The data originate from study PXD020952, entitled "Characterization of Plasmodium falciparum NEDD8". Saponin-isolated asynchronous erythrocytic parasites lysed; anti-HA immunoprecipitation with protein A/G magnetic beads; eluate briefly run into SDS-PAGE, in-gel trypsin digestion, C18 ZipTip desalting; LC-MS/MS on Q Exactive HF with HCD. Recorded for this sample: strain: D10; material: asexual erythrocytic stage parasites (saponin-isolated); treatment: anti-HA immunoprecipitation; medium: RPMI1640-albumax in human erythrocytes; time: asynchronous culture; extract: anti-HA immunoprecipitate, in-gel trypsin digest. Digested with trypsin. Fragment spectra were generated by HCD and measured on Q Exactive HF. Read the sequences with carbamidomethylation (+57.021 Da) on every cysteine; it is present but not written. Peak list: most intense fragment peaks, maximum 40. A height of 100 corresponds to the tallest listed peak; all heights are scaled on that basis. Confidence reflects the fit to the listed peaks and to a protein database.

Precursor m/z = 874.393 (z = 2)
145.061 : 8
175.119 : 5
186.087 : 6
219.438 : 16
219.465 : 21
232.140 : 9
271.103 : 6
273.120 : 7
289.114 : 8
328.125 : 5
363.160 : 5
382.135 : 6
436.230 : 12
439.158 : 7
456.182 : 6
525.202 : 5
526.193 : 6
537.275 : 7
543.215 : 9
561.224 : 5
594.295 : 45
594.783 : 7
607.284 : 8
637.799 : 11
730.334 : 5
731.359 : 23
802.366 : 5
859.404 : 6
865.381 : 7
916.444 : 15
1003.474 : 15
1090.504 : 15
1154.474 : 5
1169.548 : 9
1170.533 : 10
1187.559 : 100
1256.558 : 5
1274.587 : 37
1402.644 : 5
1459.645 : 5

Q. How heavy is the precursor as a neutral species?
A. Using (m/z − 1.00728) × 2, the mass is 1746.771 Da.

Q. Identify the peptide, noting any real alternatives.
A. GSGSGQSPSSGQHGTGFGR (high, 99%)

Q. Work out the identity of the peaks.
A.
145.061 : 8 [b2]
175.119 : 5 [y1]
186.087 : 6 [int(GQ)]
219.438 : 16 [?]
219.465 : 21 [?]
232.140 : 9 [y2]
271.103 : 6 [b4-H2O]
273.120 : 7 [int(SGQ)]
289.114 : 8 [b4]
328.125 : 5 [b5-H2O]
363.160 : 5 [?]
382.135 : 6 [?]
436.230 : 12 [y4]
439.158 : 7 [?]
456.182 : 6 [b6-H2O]
525.202 : 5 [?]
526.193 : 6 [?]
537.275 : 7 [y5]
543.215 : 9 [b7-H2O]
561.224 : 5 [b7]
594.295 : 45 [y6]
594.783 : 7 [?]
607.284 : 8 [?]
637.799 : 11 [y13^2]
730.334 : 5 [y15^2]
731.359 : 23 [y7]
802.366 : 5 [y17^2]
859.404 : 6 [y8]
865.381 : 7 [precursor-H2O^2]
916.444 : 15 [y9]
1003.474 : 15 [y10]
1090.504 : 15 [y11]
1154.474 : 5 [b13]
1169.548 : 9 [y12-H2O]
1170.533 : 10 [y12-NH3]
1187.559 : 100 [y12]
1256.558 : 5 [y13-H2O]
1274.587 : 37 [y13]
1402.644 : 5 [y14]
1459.645 : 5 [y15]